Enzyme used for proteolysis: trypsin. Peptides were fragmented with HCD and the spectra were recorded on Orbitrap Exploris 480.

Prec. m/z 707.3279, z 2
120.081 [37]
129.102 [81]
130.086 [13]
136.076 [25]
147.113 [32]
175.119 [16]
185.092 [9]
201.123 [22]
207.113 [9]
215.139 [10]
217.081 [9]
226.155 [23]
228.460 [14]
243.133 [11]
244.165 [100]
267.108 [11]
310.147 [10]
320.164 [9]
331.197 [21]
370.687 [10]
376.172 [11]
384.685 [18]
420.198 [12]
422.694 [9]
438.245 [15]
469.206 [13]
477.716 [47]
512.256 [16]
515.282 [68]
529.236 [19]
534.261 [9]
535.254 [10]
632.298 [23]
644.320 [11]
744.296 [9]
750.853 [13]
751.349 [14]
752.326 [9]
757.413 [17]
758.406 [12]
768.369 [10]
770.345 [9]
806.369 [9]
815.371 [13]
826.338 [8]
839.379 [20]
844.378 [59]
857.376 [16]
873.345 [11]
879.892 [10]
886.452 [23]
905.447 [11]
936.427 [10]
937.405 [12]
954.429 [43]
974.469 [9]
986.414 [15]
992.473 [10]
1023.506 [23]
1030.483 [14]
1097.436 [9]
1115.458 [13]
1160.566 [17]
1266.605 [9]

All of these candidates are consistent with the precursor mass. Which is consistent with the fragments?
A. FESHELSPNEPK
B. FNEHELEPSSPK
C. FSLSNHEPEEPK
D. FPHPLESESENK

Answer: B
The counts of b and y ions that match are 3 for A, 11 for B, 4 for C and 2 for D.

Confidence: 0.90
Fragment assignments: 120.08 immonium F, 129.10 y(1)-H2O, 130.09 y(1)-NH3, 147.11 y(1), 226.16 y(2)-H2O, 244.17 y(2), 331.20 y(3), 512.26 y(9)²⁺, 515.28 y(5), 644.32 y(6), 752.33 b(6)-H2O, 757.41 y(7), 770.35 b(6), 886.45 y(8), 1023.51 y(9), 1266.61 y(11)